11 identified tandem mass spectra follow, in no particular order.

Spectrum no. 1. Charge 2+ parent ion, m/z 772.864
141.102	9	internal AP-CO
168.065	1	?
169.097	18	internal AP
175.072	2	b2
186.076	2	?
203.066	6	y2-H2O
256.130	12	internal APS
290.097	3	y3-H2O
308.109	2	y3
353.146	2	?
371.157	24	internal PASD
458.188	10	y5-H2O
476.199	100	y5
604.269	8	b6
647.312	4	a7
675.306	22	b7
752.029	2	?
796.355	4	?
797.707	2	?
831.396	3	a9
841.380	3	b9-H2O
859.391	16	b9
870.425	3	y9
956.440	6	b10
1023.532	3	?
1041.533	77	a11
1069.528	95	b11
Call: SSRDSAAPSPIPASDS
Confidence: probable, 90%
Modified residues: none; Share of listed intensity explained: 96%; Bond coverage: 7 of 15; Neutral mass: 1543.713 Da

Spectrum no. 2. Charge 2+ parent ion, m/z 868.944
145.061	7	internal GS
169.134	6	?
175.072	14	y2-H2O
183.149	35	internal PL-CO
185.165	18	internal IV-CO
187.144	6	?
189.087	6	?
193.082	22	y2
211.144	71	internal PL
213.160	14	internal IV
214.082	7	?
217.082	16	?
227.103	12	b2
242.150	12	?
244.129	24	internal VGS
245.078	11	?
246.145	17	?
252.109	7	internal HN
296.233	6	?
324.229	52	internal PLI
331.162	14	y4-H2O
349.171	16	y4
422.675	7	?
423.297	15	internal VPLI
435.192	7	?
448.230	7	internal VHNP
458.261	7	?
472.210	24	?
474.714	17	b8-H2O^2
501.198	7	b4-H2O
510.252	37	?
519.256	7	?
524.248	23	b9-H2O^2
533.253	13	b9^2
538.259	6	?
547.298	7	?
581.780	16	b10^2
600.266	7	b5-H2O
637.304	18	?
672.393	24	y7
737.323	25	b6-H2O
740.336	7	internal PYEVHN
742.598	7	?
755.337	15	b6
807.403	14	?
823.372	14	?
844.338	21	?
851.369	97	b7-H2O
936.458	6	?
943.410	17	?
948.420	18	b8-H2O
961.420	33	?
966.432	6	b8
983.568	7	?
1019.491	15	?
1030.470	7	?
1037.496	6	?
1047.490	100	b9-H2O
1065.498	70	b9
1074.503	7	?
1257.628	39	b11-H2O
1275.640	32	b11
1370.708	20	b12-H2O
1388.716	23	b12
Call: EPYEVHNPVPLIVGSS
Confidence: confident, 99%
Modified residues: none; Share of listed intensity explained: 71%; Bond coverage: 8 of 15; Neutral mass: 1735.873 Da

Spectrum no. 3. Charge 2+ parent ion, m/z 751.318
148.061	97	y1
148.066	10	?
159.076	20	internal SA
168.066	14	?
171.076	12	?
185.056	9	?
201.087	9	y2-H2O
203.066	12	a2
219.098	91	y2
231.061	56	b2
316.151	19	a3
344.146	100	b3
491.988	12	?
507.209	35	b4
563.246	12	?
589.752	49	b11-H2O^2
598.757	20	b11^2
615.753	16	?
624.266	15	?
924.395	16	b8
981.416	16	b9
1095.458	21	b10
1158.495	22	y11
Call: DDLYKDSSGNTSAE
Confidence: confident, 99%
Modified residues: none; Share of listed intensity explained: 85%; Bond coverage: 9 of 13; Neutral mass: 1500.621 Da

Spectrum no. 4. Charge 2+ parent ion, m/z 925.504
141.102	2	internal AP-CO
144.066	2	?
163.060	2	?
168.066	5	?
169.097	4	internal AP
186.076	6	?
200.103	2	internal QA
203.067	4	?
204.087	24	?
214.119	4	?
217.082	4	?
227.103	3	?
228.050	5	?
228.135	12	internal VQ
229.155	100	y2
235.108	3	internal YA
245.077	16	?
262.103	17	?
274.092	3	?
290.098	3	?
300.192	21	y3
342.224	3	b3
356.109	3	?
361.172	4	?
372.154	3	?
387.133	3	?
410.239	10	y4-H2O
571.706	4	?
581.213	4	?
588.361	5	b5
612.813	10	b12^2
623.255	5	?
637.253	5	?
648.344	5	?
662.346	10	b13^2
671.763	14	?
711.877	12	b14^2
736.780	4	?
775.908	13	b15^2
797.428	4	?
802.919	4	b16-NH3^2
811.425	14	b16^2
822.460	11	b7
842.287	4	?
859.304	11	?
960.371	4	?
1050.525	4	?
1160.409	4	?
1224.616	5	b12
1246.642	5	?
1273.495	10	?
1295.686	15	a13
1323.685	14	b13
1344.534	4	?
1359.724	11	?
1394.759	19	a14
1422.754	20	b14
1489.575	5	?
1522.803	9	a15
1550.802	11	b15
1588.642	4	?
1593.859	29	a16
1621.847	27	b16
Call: GRKFVYAGSNSGVVQAPL
Confidence: probable, 90%
Modified residues: none; Share of listed intensity explained: 64%; Bond coverage: 8 of 17; Neutral mass: 1848.993 Da

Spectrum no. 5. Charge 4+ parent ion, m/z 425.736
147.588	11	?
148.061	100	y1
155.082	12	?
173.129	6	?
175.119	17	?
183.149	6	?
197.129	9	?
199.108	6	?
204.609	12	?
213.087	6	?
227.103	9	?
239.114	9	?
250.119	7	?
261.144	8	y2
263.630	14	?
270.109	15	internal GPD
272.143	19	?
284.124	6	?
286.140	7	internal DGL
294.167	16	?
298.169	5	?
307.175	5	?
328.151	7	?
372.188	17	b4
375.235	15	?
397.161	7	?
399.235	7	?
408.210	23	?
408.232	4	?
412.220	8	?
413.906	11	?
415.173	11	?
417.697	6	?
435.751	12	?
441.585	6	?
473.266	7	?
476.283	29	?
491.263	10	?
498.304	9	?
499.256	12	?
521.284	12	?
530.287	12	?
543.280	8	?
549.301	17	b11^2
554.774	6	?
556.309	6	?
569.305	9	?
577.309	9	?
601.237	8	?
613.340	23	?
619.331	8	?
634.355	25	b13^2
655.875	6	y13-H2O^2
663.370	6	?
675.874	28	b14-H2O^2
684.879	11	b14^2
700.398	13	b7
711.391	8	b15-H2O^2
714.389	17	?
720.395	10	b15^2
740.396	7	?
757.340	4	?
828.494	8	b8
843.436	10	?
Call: KGADKTVKGPDGLTALE
Confidence: confident, 99%
Modified residues: none; Share of listed intensity explained: 35%; Bond coverage: 8 of 16; Neutral mass: 1698.915 Da

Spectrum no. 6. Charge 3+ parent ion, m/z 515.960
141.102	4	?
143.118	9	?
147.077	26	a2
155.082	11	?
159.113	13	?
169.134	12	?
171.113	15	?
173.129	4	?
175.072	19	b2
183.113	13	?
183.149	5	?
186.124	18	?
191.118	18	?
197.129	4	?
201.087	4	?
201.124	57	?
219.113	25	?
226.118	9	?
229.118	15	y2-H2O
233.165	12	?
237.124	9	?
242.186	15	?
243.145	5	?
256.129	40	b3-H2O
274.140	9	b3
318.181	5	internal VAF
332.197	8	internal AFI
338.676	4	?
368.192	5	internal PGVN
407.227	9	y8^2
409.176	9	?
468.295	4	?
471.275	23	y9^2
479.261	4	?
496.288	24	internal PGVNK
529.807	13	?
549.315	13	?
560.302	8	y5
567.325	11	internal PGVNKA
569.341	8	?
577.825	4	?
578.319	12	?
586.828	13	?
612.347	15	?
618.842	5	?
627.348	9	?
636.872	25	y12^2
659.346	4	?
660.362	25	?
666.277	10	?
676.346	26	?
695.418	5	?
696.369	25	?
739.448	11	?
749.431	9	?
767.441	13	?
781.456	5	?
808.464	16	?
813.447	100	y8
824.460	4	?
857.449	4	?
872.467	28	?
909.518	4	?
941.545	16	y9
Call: SSVAFIKPGVNKAEV
Confidence: probable, 90%
Modified residues: none; Share of listed intensity explained: 38%; Bond coverage: 5 of 14; Neutral mass: 1544.858 Da

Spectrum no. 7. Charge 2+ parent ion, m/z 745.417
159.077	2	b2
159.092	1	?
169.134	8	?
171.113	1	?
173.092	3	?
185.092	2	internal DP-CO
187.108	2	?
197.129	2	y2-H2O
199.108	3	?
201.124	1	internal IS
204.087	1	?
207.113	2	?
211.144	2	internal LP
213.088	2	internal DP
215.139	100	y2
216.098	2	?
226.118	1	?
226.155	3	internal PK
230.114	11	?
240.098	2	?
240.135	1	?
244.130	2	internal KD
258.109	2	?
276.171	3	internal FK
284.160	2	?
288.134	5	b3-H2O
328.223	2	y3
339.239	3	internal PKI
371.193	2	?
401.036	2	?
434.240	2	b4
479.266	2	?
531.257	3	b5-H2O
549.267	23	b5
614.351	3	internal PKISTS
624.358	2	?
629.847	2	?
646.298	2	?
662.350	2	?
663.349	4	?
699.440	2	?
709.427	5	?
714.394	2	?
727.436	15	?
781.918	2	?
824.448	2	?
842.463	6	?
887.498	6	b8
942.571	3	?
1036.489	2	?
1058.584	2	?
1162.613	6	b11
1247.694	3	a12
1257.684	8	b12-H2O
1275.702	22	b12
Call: ASFKDPKISTSLPV
Confidence: probable, 90%
Modified residues: none; Share of listed intensity explained: 68%; Bond coverage: 6 of 13; Neutral mass: 1488.819 Da

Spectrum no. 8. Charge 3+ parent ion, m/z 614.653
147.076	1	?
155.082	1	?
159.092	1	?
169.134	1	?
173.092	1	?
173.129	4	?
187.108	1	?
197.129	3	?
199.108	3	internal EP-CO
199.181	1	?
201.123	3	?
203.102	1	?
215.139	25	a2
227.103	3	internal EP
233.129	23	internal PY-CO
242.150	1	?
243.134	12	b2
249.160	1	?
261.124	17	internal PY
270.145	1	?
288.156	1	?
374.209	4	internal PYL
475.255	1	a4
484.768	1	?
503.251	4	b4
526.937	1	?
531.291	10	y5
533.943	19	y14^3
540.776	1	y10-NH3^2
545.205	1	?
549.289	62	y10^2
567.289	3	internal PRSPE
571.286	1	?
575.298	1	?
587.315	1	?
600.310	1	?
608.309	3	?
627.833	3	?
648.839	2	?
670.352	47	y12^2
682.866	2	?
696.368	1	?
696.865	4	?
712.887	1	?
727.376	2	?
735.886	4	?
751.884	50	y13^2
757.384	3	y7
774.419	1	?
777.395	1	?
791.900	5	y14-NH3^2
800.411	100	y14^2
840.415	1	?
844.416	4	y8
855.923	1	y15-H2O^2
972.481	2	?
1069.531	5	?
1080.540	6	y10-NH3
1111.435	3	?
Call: LEPYLEPRSPEARGVE
Confidence: probable, 90%
Modified residues: none; Share of listed intensity explained: 86%; Bond coverage: 7 of 15; Neutral mass: 1840.937 Da

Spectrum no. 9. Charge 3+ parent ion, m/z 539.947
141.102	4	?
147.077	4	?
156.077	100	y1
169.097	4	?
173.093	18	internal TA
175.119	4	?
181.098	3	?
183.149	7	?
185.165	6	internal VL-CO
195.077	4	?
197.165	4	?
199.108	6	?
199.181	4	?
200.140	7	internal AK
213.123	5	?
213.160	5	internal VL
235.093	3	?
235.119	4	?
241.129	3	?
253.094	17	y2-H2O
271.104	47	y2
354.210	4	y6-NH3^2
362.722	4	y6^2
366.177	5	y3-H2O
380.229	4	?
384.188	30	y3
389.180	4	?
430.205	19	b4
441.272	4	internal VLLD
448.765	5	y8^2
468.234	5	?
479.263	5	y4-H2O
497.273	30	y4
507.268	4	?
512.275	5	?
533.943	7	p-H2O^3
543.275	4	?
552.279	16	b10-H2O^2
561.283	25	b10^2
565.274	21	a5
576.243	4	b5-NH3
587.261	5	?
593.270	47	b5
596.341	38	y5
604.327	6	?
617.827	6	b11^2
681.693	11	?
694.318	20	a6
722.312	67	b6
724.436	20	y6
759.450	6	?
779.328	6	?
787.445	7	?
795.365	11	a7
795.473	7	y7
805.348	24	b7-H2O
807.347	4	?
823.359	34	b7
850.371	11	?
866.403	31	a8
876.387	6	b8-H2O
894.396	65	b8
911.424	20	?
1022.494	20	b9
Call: REGSYETAKVLLDH
Confidence: confident, 99%
Modified residues: none; Share of listed intensity explained: 83%; Bond coverage: 10 of 13; Neutral mass: 1616.819 Da

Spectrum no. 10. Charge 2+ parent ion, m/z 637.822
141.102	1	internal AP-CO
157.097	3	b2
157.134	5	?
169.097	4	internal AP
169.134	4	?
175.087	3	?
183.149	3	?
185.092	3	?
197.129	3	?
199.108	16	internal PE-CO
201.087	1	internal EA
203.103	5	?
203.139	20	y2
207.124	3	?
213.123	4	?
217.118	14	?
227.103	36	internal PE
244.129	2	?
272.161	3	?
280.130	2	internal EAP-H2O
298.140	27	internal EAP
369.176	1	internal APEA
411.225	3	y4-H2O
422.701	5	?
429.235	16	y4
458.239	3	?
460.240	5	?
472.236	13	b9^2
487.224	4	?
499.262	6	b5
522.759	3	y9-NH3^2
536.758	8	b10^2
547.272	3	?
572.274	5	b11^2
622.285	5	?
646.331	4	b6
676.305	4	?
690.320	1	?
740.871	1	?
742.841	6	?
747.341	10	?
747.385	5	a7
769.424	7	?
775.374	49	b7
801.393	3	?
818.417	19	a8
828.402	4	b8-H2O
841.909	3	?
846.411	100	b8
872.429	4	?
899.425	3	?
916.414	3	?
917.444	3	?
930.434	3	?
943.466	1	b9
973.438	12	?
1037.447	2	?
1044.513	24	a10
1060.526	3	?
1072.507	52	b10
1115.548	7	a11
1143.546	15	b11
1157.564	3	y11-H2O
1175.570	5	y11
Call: VGGERFEAPEAL
Confidence: confident, 99%
Modified residues: none; Share of listed intensity explained: 76%; Bond coverage: 9 of 11; Neutral mass: 1273.629 Da

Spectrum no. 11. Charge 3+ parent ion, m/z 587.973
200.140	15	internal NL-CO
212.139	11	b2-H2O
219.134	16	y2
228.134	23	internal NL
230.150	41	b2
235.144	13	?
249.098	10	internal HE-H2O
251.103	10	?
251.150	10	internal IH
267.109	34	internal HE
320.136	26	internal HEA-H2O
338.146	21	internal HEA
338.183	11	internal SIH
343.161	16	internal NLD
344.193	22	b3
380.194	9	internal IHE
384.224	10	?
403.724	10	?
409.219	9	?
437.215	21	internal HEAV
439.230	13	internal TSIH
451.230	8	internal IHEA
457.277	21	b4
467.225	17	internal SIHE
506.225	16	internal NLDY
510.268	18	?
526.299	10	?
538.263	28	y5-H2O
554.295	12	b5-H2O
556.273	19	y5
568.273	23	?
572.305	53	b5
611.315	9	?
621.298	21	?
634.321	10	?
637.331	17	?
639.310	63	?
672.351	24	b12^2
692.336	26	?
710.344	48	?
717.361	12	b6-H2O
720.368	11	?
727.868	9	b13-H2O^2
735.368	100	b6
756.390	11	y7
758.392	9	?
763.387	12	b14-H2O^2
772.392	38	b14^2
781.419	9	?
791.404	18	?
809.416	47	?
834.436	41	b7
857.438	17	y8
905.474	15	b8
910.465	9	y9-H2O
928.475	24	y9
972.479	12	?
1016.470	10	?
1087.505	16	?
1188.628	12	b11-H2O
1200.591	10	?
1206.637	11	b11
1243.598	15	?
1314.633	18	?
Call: TKNLDYVATSIHEAVT
Confidence: confident, 99%
Modified residues: none; Share of listed intensity explained: 63%; Bond coverage: 11 of 15; Neutral mass: 1760.897 Da

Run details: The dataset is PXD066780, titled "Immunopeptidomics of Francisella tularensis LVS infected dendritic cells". MHC-II (I-Ab) complexes were immunoprecipitated with Y-3P antibody, acid-eluted and cleaned by SCX and C18 solid-phase extraction. Bacterial pellets were lysed in SDC and digested with Lys-C/trypsin. Nano-LC C18 reversed phase with positive-mode HCD DDA on a Q Exactive. The peptides were not produced by a protease digestion step. The instrument was Q Exactive.